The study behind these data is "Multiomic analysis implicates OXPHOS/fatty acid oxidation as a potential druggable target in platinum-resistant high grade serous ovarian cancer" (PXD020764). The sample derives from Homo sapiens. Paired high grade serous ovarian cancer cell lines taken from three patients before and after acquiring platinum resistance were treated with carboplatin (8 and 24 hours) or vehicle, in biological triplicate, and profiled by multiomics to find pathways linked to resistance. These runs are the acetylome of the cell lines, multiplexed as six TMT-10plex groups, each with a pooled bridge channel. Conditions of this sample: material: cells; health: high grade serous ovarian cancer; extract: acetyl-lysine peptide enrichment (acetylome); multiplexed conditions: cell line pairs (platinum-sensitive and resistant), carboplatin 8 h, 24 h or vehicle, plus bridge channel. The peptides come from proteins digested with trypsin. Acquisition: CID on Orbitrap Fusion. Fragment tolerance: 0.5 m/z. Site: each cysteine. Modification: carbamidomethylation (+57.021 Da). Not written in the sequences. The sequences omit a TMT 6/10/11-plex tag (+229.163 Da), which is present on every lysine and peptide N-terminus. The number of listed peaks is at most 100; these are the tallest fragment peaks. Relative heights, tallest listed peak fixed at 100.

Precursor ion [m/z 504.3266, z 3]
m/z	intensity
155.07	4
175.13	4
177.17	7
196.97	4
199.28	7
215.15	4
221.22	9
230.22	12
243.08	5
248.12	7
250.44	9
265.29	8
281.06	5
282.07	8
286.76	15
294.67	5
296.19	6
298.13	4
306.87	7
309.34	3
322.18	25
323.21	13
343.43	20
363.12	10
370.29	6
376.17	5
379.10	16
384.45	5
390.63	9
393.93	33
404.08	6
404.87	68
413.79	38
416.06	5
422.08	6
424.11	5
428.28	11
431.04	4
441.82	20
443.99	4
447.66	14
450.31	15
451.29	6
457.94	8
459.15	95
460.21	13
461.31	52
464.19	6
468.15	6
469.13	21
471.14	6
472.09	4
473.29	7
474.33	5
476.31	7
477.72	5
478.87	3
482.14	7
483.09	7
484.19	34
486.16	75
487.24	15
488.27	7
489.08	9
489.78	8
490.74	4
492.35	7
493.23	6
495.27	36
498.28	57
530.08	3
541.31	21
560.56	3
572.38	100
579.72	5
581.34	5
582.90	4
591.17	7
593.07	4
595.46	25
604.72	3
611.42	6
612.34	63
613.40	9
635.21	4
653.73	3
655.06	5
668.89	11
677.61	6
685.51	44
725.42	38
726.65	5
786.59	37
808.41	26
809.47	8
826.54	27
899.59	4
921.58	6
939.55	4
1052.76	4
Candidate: VVLALTLLHFR (99%)
Elemental formula: C70[13C]4H124N17[15N]O15
Monoisotopic mass: 1509.9598 Da
Mass error: -1.2 ppm
Matched intensity: 63%
Backbone bonds with an ion: 9 of 10
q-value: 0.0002
Species: Homo sapiens
Precursor neutral mass: 1509.958 Da
Order not fixed by the main ion series: V1-V2
Fragment assignments: 175.13 [y1], 230.22 [y3(2+)], 286.76 [y4(2+)], 322.18 [y2], 343.43 [y5(2+)], 363.12 [b5(2+)], 393.93 [y6(2+)], 404.87 [b6-H2O(2+)], 413.79 [b6(2+)], 428.28 [b2], 450.31 [y7(2+)], 459.15 [y3], 460.21 [y3+i], 461.31 [b7-H2O(2+)], 486.16 [y8(2+)], 498.28 [p-H2O(3+)], 541.31 [b3], 572.38 [y4], 595.46 [b9(2+)], 612.34 [b4], 613.40 [b4+i], 668.89 [b10(2+)], 685.51 [y5], 725.42 [b5], 786.59 [y6], 826.54 [b6], 899.59 [y7], 939.55 [b7], 1052.76 [b8]